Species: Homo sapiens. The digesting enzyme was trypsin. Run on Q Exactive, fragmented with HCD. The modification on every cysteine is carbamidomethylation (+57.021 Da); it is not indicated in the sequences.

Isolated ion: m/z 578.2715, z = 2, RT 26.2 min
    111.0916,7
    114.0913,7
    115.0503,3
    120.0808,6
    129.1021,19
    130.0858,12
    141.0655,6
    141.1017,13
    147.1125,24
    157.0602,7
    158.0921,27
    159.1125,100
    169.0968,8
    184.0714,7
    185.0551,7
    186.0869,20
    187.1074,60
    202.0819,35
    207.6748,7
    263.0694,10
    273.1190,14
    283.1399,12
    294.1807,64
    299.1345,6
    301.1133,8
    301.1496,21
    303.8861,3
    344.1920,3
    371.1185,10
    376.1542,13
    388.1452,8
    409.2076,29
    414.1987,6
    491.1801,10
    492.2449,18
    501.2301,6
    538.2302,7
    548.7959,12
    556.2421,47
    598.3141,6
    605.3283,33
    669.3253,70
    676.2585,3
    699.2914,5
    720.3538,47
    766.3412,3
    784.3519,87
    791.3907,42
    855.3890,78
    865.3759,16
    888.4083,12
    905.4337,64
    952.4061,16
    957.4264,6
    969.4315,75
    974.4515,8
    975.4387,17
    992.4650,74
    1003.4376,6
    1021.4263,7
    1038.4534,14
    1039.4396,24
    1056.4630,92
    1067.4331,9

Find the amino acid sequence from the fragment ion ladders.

The precursor, m/z 578.2715 with charge state 2+, has neutral mass 1154.528 Da.

For the y series, read from the C-terminus and start from water plus a proton (19.018):
y1 147.1125: +128.0947 = K
y2 294.1807: +147.0682 = F
y3 409.2076: +115.0269 = D
y4 556.2421: +147.0345 = M(+15.99)
y5 669.3253: +113.0832 = L/I
y6 784.3519: +115.0266 = D
y7 855.3890: +71.0371 = A
y8 969.4315: +114.0425 = N
y9 1056.4630: +87.0315 = S
End of the y ladder to MH+: 99.07 = V

b series, read from the N-terminus, starting from a proton (1.007):
b2 187.1074: +186.1001 = maybe S + V; order not shown
b3 301.1496: +114.0422 = N

Peptide match VSNADLM(+15.99)DFK; calc. mass 1154.528 Da. These steps cannot tell L from I.

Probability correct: 99%
Annotation: F immonium = 120.0808, y1-H2O = 129.1021, y1-NH3 = 130.0858, y1 = 147.1125, NA-CO internal = 158.0921, a2 = 159.1125, b2-H2O = 169.0968, SN-H2O internal = 184.0714, NA internal = 186.0869, b2 = 187.1074, SN internal = 202.0819, M(+15.99)D internal = 263.0694, SNA internal = 273.1190, b3-H2O = 283.1399, y2 = 294.1807, NAD internal = 301.1133, b3 = 301.1496, DLM(+15.99) internal = 376.1542, SNAD internal = 388.1452, y3 = 409.2076, NADL internal = 414.1987, DLM(+15.99)D internal = 491.1801, y4-CH4SO = 492.2449, y4-H2O = 538.2302, y4 = 556.2421, y5-CH4SO = 605.3283, y5 = 669.3253, y6-CH4SO = 720.3538, y6-H2O = 766.3412, y6 = 784.3519, y7-CH4SO = 791.3907, y7 = 855.3890, y8-CH4SO = 905.4337, y8-NH3 = 952.4061, y8 = 969.4315, y9-CH4SO = 992.4650, y9-H2O = 1038.4534, y9-NH3 = 1039.4396, y9 = 1056.4630